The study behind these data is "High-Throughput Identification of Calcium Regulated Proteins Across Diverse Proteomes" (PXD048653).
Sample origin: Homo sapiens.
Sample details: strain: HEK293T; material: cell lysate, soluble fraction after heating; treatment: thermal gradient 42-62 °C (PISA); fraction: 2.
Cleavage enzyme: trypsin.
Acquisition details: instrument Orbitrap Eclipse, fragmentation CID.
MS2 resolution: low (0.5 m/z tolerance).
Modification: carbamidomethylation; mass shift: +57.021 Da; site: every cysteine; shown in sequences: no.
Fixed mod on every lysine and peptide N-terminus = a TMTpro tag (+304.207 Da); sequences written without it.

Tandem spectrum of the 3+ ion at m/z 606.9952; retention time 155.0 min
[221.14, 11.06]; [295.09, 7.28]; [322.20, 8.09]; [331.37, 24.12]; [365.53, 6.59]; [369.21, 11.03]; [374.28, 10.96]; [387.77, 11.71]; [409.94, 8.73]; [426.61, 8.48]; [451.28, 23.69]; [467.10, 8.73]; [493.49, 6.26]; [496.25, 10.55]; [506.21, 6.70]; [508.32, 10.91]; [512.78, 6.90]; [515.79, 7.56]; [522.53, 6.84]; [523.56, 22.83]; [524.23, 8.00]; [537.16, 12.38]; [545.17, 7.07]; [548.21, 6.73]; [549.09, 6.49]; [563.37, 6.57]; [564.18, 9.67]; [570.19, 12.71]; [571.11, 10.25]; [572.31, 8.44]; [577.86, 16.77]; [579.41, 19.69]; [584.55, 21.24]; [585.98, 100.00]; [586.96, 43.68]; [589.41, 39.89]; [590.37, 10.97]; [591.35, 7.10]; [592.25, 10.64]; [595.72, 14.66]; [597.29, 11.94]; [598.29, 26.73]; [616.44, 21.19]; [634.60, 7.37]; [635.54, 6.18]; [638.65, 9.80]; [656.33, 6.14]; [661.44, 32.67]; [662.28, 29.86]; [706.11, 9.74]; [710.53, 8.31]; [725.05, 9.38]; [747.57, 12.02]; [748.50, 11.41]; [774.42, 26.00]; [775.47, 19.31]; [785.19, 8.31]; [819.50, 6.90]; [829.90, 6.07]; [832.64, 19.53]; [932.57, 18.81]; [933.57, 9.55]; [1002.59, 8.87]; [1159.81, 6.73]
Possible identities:
- ELSLANLIHDM(ox)SR (98%)
Modifications: oxidation on M11; Calculated monoisotopic mass: 1817.9630 Da; Precursor error: +0.4 ppm; Explained intensity: 27%; Backbone bonds with an ion: 7 of 12; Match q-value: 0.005; Taxon: Homo sapiens
Ions assigned:
[221.14, 11.06] (unassigned); [295.09, 7.28] (unassigned); [322.20, 8.09] (unassigned); [331.37, 24.12] (y5++); [365.53, 6.59] (unassigned); [369.21, 11.03] (unassigned); [374.28, 10.96] (unassigned); [387.77, 11.71] (y6++); [409.94, 8.73] (unassigned); [426.61, 8.48] (unassigned); [451.28, 23.69] (unassigned); [467.10, 8.73] (b6++); [493.49, 6.26] (unassigned); [496.25, 10.55] (unassigned); [506.21, 6.70] (y4-H2O); [508.32, 10.91] (unassigned); [512.78, 6.90] (unassigned); [515.79, 7.56] (unassigned); [522.53, 6.84] (unassigned); [523.56, 22.83] (b7++); [524.23, 8.00] (y4); [537.16, 12.38] (y9++); [545.17, 7.07] (unassigned); [548.21, 6.73] (unassigned); [549.09, 6.49] (unassigned); [563.37, 6.57] (unassigned); [564.18, 9.67] (unassigned); [570.19, 12.71] (unassigned); [571.11, 10.25] (unassigned); [572.31, 8.44] (unassigned); [577.86, 16.77] (unassigned); [579.41, 19.69] (unassigned); [584.55, 21.24] (y10-H2O++); [585.98, 100.00] (unassigned); [586.96, 43.68] (unassigned); [589.41, 39.89] (unassigned); [590.37, 10.97] (unassigned); [591.35, 7.10] (unassigned); [592.25, 10.64] (unassigned); [595.72, 14.66] (unassigned); [597.29, 11.94] (unassigned); [598.29, 26.73] (unassigned); [616.44, 21.19] (b3-H2O); [634.60, 7.37] (b3); [635.54, 6.18] (unassigned); [638.65, 9.80] (unassigned); [656.33, 6.14] (unassigned); [661.44, 32.67] (y5); [662.28, 29.86] (unassigned); [706.11, 9.74] (b10++); [710.53, 8.31] (unassigned); [725.05, 9.38] (unassigned); [747.57, 12.02] (b4); [748.50, 11.41] (unassigned); [774.42, 26.00] (y6); [775.47, 19.31] (unassigned); [785.19, 8.31] (unassigned); [819.50, 6.90] (unassigned); [829.90, 6.07] (unassigned); [832.64, 19.53] (unassigned); [932.57, 18.81] (b6); [933.57, 9.55] (b6 isotope); [1002.59, 8.87] (unassigned); [1159.81, 6.73] (unassigned)